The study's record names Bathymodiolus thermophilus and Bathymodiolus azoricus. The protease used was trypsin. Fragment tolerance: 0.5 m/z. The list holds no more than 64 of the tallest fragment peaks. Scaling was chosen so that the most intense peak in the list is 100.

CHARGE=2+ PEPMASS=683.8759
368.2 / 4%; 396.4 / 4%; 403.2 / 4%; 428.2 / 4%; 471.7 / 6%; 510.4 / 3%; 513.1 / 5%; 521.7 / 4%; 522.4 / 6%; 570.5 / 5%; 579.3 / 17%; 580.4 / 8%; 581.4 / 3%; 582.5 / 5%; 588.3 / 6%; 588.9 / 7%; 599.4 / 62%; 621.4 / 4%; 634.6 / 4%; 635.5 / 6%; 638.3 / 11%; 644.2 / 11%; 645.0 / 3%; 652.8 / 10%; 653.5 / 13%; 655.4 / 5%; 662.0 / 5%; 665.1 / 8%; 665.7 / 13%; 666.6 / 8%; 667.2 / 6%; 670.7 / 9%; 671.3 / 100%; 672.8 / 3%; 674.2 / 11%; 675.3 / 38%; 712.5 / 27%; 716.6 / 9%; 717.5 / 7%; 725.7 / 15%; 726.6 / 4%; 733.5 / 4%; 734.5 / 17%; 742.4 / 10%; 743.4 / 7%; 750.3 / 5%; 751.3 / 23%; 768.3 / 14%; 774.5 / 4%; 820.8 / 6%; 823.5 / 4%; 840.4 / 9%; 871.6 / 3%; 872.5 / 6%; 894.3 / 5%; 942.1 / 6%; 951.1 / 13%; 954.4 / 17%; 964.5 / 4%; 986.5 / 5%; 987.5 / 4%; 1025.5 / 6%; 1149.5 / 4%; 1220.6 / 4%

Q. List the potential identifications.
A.
#1 VGANANQLPVNAAK | 99%

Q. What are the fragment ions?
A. y4 = 403.2 | y6 = 599.4 | b7-NH3 = 638.3 | b7 = 655.4 | parent-H2O++ = 675.3 | y7 = 712.5 | b8-H2O = 750.3 | b8-NH3 = 751.3 | b8 = 768.3 | y8-NH3 = 823.5 | y8 = 840.4 | y9 = 954.4 | b10 = 964.5 | y10 = 1025.5 | b12 = 1149.5 | b13 = 1220.6

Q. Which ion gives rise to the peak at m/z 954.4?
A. The identity of the m/z 954.4 peak is y9: the last 9 residues (NQLPVNAAK), charge 1+.